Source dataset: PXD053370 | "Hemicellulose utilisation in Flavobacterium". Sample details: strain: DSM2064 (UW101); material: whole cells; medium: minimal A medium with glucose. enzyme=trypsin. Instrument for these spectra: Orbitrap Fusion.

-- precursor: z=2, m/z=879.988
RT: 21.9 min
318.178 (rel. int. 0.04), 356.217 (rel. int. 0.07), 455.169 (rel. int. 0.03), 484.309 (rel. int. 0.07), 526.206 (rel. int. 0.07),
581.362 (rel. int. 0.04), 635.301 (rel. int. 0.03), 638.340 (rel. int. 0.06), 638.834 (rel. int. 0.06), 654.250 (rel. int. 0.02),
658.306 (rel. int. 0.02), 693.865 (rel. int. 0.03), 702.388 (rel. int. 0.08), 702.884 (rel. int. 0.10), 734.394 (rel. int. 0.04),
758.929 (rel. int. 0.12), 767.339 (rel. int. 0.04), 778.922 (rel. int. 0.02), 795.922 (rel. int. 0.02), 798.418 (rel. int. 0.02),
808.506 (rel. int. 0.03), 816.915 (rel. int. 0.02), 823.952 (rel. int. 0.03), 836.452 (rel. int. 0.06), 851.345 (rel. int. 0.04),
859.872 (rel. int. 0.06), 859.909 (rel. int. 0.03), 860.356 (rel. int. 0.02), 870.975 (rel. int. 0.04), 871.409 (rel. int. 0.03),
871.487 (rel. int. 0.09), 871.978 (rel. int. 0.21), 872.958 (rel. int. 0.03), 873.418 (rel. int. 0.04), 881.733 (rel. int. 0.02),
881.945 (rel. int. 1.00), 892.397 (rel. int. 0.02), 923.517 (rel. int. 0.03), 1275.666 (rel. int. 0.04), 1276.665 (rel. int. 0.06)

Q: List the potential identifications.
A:
  IEIKPQVDKYNINGK, probability 99%

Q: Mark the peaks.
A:
mz,ion
758.929,y13++
702.884,y12++ M+1
871.487,precursor-NH3++
702.388,y12++
484.309,b4+
356.217,b3+
1276.665,y11+ M+1
638.340,y11++
836.452,y7+
581.362,b5+
318.178,y3+
870.975,precursor-H2O++
1275.666,y11+
693.865,y12-NH3++
808.506,b7+
923.517,b8+
798.418,b14-NH3++